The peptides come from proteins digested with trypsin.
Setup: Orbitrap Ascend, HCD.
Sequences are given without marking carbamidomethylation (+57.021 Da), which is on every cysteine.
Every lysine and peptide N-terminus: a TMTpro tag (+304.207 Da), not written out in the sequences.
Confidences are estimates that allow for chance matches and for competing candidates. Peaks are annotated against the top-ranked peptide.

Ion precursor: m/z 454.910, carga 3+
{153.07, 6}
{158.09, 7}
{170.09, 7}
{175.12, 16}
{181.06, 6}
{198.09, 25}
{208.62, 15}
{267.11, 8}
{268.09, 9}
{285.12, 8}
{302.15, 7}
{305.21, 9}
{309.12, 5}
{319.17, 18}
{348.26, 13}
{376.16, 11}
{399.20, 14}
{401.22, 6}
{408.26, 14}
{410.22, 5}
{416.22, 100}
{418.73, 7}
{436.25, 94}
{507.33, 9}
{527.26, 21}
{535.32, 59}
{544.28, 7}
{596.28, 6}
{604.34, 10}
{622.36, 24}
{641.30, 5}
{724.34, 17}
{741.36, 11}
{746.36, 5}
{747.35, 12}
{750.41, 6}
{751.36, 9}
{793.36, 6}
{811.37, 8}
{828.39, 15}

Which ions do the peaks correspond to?
175.12 -> y1 | 319.17 -> y3 | 416.22 -> y4 | 208.62 -> y4²⁺ | 544.28 -> y5 | 741.36 -> y7 | 828.39 -> y8 | 436.25 -> b1 | 535.32 -> b2 | 622.36 -> b3 | 750.41 -> b4 | 158.09 -> y1-NH3 | 302.15 -> y3-NH3 | 399.20 -> y4-NH3 | 527.26 -> y5-NH3 | 596.28 -> y6-NH3 | 724.34 -> y7-NH3 | 811.37 -> y8-NH3 | 604.34 -> b3-H2O | 408.26 -> a1 | 507.33 -> a2 | 170.09 -> internal QS[-18.0106]-CO | 198.09 -> internal QS[-18.0106] | 267.11 -> internal SQS[-18.0106]-H2O | 285.12 -> internal SQS[-18.0106] | 305.21 -> whole tag

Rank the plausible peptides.
MVSQS[-18.0106]QPGSR
Estimated probability: 90%
Alternative assignments: nothing close

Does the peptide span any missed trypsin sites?
No missed sites.